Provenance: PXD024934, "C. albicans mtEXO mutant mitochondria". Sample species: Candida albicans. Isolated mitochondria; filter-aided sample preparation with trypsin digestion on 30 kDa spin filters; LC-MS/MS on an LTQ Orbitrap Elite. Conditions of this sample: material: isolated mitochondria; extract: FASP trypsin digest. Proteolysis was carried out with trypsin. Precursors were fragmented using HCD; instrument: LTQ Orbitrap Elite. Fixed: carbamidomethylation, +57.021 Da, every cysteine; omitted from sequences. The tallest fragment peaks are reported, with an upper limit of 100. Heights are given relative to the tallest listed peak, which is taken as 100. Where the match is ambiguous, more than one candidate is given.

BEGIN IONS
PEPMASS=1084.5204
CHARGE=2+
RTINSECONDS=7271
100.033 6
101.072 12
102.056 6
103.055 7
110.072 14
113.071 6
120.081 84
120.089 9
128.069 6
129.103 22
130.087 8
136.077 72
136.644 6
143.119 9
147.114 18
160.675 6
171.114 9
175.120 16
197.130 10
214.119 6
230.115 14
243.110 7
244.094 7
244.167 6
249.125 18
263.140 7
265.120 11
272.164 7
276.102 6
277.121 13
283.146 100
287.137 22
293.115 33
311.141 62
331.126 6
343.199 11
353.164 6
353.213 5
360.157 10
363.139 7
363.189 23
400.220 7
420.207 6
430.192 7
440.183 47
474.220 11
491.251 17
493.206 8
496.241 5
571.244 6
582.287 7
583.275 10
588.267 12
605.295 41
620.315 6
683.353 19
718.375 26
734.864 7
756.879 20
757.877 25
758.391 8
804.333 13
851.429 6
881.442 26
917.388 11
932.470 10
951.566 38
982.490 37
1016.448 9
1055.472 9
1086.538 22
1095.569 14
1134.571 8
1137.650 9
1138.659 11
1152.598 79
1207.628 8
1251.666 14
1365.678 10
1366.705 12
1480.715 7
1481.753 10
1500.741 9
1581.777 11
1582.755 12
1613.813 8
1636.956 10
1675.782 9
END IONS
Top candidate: FYEFTDNVGITYLNQSEK
P(correct): 0.99
Molecular formula: C99H142N22O33
Monoisotopic mass: 2167.0110 Da
Backbone bonds with an ion: 15 of 17
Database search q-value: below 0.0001
Source protein: Uncharacterized protein (CAALFM_C601560WA, Q5A4L1)
Location: 140-157
Measured neutral mass: 2167.026 Da
Order not shown by the fragments: F1-Y2, S16-E17
Annotated peaks:
* 147.114 = y1
* 363.189 = y3
* 491.251 = y4
* 605.295 = y5
* 718.375 = y6
* 881.442 = y7
* 982.490 = y8
* 1095.569 = y9
* 1152.598 = y10
* 1251.666 = y11
* 683.353 = y12++
* 1480.715 = y13
* 1581.777 = y14
* 311.141 = b2
* 440.183 = b3
* 1016.448 = b8
* 129.103 = y1-H2O
* 130.087 = y1-NH3
* 474.220 = y4-NH3
* 588.267 = y5-NH3
* 1134.571 = y10-H2O
* 283.146 = a2
* 143.119 = int(GI-CO)
* 171.114 = int(GI)
* 214.119 = int(NV)
* 243.110 = int(NQ)
* 249.125 = int(FT)
* 265.120 = int(TY)
* 272.164 = int(GIT)
* 277.121 = int(EF)
* 293.115 = int(YE)
* 331.126 = int(TDN)
* 430.192 = int(TDNV)
* 101.072 = immonium Q
* 102.056 = immonium E
* 120.081 = immonium F
* 136.077 = immonium Y